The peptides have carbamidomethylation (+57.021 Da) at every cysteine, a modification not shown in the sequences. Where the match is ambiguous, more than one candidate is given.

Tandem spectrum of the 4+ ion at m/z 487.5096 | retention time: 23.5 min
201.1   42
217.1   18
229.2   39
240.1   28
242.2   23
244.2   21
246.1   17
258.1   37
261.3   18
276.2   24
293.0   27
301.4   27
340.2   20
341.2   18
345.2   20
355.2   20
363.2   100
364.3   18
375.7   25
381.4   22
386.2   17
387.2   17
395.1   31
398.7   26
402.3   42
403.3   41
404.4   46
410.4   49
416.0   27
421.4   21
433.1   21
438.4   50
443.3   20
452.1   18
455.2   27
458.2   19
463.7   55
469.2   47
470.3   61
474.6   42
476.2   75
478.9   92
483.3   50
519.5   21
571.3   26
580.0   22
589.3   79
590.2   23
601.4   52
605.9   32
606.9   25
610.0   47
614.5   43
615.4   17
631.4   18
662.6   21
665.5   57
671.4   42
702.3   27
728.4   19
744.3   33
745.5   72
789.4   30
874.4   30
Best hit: KKSEQQYEHSILISEK
ID confidence: 99%
Precursor error: -0.8 ppm; Matched intensity: 33%; Source protein: Immunity protein YwqK (ywqK, P96723); Location: 102-117; Protein's organism: Bacillus subtilis; Observed mass: 1946.009 Da; Order not shown by the fragments: K1-Q5, Y7-E8, E15-K16
Explained peaks: 229.2 = a_2, 240.1 = b_2-NH3, 276.2 = y_2, 301.4 = b_5²⁺, 345.2 = y_3-H2O, 363.2 = y_3, 364.3 = y_3+i, 458.2 = y_4-H2O, 463.7 = y_8²⁺, 476.2 = y_4, 483.3 = precursor-H2O⁴⁺, 580.0 = b_9²⁺, 589.3 = y_5, 590.2 = y_5+i, 601.4 = b_5, 610.0 = y_10²⁺, 702.3 = y_6, 789.4 = y_7

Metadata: organism=Bacillus subtilis subsp. subtilis NCIB 3610 = ATCC 6051 = DSM 10. Sample conditions: strain: NCIB 3610; material: pellicle biofilm cells; time: 32 h. Protein digestion was performed with trypsin. How were the ions fragmented? By HCD. Fragment masses are of low resolution, good to about 0.5 m/z.